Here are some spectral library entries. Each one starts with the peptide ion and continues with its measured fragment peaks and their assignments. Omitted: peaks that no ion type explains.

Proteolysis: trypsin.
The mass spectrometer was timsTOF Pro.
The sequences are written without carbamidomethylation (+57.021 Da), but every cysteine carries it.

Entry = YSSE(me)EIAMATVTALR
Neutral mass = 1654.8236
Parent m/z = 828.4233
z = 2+
- 338.1331,3 <b3>
- 460.2854,8 <y4>
- 481.2015,34 <b4>
- 592.2356,14 <b5-H2O>
- 610.2438,46 <b5>
- 650.8425,4 <y12-H2O 2+>
- 660.4020,28 <y6>
- 723.3296,10 <b6>
- 731.4393,31 <y7>
- 794.3708,7 <b7>
- 862.4858,17 <y8>
- 933.5165,100 <y9>
- 1046.5952,15 <y10>
- 1175.6355,10 <y11>
Conf.: strong, 85%